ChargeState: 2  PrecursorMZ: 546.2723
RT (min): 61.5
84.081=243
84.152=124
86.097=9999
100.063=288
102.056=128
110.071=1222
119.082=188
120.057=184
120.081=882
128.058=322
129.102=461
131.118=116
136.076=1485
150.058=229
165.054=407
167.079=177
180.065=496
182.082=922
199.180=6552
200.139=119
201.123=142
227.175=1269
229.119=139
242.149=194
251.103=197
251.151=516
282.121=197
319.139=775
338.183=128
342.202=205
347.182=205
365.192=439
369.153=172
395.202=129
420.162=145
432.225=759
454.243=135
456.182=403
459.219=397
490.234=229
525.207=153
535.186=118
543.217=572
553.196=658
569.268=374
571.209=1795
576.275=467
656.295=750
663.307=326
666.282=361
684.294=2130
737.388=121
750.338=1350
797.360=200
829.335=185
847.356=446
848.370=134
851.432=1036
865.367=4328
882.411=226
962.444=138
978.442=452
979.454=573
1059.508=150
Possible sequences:
#1 LLDSSGSHLY | secure, 99%
Molecular formula: C48H74N12O17; Monoisotopic mass: 1090.5295 Da; Share of listed intensity explained: 65%; Backbone bonds with an ion: 7 of 9; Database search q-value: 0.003; Protein match: Plexin-B3 (PLXNB3, Q9ULL4); Order not shown by the fragments: G6-S7, H8-L9
Explained peaks: immonium L/I (86.097), a2 (199.180), y8 (865.367), immonium Y (136.076), y7 (750.338), b2 (227.175), immonium H (110.071), y1 (182.082), y3 (432.225), internal-HL (251.151), y5 (576.275), y9 (978.442), y8-H2O (847.356), y6 (663.307), b3 (342.202), internal-GSH (282.121), internal-SGSH (369.153), internal-LD-CO (201.123), internal-LD (229.119), internal-GSHL (395.202), internal-SHL (338.183)

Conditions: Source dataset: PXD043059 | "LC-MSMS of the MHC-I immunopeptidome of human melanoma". The sample material stems from Homo sapiens. Sample preparation did not include digestion with a protease. Instrument used: orbitrap.